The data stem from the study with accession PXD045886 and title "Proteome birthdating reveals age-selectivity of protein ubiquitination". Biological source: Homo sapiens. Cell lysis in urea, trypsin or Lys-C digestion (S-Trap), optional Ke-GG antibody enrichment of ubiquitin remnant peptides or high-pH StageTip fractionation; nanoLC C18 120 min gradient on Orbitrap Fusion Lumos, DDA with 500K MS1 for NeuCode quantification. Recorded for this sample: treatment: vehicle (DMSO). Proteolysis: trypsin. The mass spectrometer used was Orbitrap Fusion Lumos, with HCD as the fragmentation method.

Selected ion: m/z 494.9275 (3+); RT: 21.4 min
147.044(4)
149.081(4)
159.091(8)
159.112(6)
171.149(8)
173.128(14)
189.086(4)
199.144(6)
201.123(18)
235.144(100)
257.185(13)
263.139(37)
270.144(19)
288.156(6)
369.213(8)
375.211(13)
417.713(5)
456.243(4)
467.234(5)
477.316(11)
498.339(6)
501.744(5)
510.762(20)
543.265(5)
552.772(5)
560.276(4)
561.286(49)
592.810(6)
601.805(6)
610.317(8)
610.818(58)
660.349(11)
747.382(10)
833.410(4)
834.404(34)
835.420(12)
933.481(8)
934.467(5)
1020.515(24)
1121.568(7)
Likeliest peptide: YVVTSVSWWSHK[Label:2H(4)]
Confidence: 99%
Modifications: a SILAC label on K12; Calculated mass: 1481.7605 Da; Precursor mass error: +0.1 ppm; Explained intensity: 79%; Bonds covered: 7 of 11; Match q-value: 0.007; Protein: Eukaryotic translation initiation factor 3 subunit B (EIF3B, P55884); Species: Homo sapiens; Neutral mass: 1481.761 Da; Residues the ladder does not order: W8-K12
Explained peaks: {"159.09": "immonium W", "171.15": "int VV-CO", "173.13": "int VT-CO", "189.09": "int TS", "199.14": "int VV", "201.12": "int VT", "235.14": "a2", "263.14": "b2", "270.14": "int VTS-H2O", "288.16": "int VTS", "417.71": "y6++", "510.76": "y8++", "552.77": "y9-NH3++", "561.29": "y9++", "601.81": "y10-H2O++", "610.82": "y10++", "660.35": "y11++", "747.38": "y5", "834.40": "y6", "933.48": "y7", "1020.52": "y8", "1121.57": "y9"}